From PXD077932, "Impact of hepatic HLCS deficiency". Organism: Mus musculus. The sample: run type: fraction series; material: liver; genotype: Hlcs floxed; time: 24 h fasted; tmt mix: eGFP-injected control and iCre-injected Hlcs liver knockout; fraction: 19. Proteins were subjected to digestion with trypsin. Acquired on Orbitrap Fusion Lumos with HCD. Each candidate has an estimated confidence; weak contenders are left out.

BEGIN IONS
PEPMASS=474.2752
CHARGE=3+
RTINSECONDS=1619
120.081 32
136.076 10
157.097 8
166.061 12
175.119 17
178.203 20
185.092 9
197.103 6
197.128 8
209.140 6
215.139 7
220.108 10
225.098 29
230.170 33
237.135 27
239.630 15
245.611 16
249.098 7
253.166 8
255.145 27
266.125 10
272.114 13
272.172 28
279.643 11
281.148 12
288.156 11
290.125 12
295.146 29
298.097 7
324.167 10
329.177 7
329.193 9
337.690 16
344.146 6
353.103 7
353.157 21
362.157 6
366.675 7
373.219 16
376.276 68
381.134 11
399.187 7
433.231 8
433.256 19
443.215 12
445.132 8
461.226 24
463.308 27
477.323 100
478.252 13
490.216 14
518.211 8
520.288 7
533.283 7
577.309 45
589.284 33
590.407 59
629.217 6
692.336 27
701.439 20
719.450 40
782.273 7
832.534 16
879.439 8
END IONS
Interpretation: VHSHQIELTK(+229.16)
Probability: 99%
PTMs: a TMT 6/10/11-plex tag on K10
Molecular formula: C60[13C]4H106N17[15N]O18
Monoisotopic mass: 1419.8037 Da
Error: +0.0 ppm
Bonds covered: 8 of 9
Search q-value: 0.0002
Peak annotations:
376.28	y_1 +K(+229.16)
477.32	y_2 +T
590.41	y_3 +L
719.45	y_4 +E
832.53	y_5 +I
237.14	b_2 +VH
324.17	b_3 +S
461.23	b_4 +H
589.28	b_5 +Q
295.15	b_5^2
701.44	y_4-H2O
443.22	b_4-H2O
209.14	a_2
433.23	a_4
344.15	internal HSH-H2O
353.16	internal SHQ
362.16	internal HSH
490.22	internal HSHQ
230.17	cleaved tag